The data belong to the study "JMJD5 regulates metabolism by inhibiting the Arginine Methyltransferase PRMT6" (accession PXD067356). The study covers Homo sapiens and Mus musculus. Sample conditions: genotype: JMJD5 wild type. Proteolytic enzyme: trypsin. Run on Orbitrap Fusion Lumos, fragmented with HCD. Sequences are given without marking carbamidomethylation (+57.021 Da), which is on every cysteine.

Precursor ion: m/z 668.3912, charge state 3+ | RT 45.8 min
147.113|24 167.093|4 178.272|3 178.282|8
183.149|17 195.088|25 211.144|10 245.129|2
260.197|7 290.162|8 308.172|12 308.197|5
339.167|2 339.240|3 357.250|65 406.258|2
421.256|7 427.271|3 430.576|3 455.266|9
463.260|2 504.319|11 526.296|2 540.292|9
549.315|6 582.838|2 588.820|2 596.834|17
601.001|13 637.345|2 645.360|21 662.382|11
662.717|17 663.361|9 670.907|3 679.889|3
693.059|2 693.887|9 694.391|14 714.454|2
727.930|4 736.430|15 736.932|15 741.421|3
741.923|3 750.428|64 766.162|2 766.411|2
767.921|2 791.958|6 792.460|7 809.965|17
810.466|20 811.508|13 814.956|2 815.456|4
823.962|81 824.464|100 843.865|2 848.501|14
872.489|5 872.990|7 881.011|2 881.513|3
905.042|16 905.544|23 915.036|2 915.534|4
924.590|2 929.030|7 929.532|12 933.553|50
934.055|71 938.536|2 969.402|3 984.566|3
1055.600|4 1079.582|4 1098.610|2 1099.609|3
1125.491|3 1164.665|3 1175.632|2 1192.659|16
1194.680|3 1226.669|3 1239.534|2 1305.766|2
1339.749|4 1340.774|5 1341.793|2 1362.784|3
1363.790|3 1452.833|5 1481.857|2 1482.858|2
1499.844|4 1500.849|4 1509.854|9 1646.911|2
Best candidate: HGLLQNPYRIPPLFPIK - near certain, 99%
Mods: none
Calculated mass: 2002.1516 Da
Precursor mass error: +0.1 ppm
Cleavages seen: 14 of 16
From protein: Breast cancer type 1 susceptibility protein (BRCA1, P38398)
Organism: Homo sapiens
Explained peaks:
| m/z | ion |
|---|---|
| 147.113 | y1 |
| 167.093 | a2 |
| 183.149 | internal-IP-CO |
| 195.088 | b2 |
| 211.144 | internal-IP |
| 245.129 | internal-FP |
| 260.197 | y2 |
| 290.162 | b3-H2O |
| 308.172 | b3 |
| 308.197 | internal-IPP |
| 339.240 | y3-H2O |
| 357.250 | y3 |
| 406.258 | y7²⁺ |
| 421.256 | b4 |
| 455.266 | internal-PPLF |
| 504.319 | y4 |
| 540.292 | b9²⁺ |
| 549.315 | b5 |
| 596.834 | b10²⁺ |
| 645.360 | b11²⁺ |
| 662.382 | prec-H2O³⁺ |
| 662.717 | prec-NH3³⁺ |
| 663.361 | b6 |
| 670.907 | y11²⁺ |
| 693.887 | b12²⁺ |
| 694.391 | b12²⁺ isotope |
| 714.454 | y6 |
| 727.930 | y12²⁺ |
| 741.421 | b13-H2O²⁺ |
| 741.923 | b13-H2O²⁺ isotope |
| 750.428 | b13²⁺ |
| 791.958 | y13²⁺ |
| 792.460 | y13²⁺ isotope |
| 811.508 | y7 |
| 814.956 | b14-H2O²⁺ |
| 815.456 | b14-NH3²⁺ |
| 823.962 | b14²⁺ |
| 824.464 | b14²⁺ isotope |
| 848.501 | y14²⁺ |
| 872.489 | b15²⁺ |
| 872.990 | b15²⁺ isotope |
| 905.042 | y15²⁺ |
| 905.544 | y15²⁺ isotope |
| 924.590 | y8 |
| 929.030 | b16²⁺ |
| 929.532 | b16²⁺ isotope |
| 933.553 | y16²⁺ |
| 934.055 | y16²⁺ isotope |
| 1079.582 | b9 |
| 1164.665 | a10 |
| 1175.632 | b10-NH3 |
| 1192.659 | b10 |
| 1499.844 | b13 |
| 1500.849 | b13 isotope |
| 1646.911 | b14 |